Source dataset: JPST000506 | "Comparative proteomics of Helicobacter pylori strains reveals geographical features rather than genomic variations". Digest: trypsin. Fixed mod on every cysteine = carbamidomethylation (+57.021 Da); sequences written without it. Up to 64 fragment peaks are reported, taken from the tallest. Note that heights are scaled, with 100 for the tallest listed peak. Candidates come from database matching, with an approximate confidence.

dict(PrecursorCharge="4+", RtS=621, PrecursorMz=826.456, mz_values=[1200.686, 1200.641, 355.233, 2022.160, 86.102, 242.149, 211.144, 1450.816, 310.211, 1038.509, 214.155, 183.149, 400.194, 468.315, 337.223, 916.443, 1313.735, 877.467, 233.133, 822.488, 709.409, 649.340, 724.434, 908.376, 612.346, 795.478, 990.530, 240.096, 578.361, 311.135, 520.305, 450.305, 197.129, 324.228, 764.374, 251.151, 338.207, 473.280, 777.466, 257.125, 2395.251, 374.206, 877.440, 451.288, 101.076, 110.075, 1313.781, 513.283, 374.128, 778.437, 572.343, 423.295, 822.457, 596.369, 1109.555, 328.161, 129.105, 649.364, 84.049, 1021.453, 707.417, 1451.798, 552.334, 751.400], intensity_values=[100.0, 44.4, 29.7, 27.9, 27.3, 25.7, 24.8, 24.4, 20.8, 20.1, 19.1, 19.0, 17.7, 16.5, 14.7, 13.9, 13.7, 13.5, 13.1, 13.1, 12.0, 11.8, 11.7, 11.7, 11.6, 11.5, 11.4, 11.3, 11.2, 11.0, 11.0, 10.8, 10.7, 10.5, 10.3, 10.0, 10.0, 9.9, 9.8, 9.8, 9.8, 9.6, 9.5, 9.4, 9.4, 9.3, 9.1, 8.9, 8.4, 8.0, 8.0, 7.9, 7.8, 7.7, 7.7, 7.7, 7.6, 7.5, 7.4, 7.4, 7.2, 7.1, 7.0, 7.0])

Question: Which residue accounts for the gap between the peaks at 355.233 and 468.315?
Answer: The peaks are 113.082 apart, matching leucine or isoleucine (L/I) with residue mass 113.084.

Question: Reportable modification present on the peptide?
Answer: None to report.

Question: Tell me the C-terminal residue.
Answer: The residue is lysine (K).

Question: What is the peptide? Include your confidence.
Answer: QILIQQALGSNDPIVYVHLPIILDETSGKK, probability 0.99

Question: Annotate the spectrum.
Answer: 183.15 internal-PI-28, 211.14 internal-PI, 214.16 a2, 242.15 b2, 251.15 internal-HL, 257.13 internal-QQ, 310.21 internal-PIV, 324.23 internal-LPI, 328.16 internal-QQA, 337.22 b3-18, 338.21 b3-17, 355.23 b3, 374.13 internal-GSND, 400.19 internal-YVH, 450.31 b4-18, 451.29 b4-17, 468.32 b4, 513.28 internal-YVHL, 520.31 y5, 552.33 internal-PIILD, 572.34 internal-PIVYV, 578.36 b5-18, 596.37 b5, 649.34 y6, 707.42 b6-17, 724.43 b6, 764.37 y7, 777.47 b7-18, 778.44 b7-17, 795.48 b7, 877.47 y8, 990.53 y9, 1200.69 y11, 1313.78 y12, 1450.82 y13, 2022.16 y18, 2395.25 y22

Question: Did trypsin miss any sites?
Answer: The peptide has 1, after K29.

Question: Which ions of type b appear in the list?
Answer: b2, b3, b4, b5, b6 and b7.

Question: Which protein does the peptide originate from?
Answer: Glutamate--tRNA ligase (gltX, A0AAX0RI38, Helicobacter pylori), residues 203 to 232.

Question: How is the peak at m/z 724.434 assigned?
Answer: Peak at m/z 724.434, assigned b6: the first 6 residues (QILIQQ), charge 1+.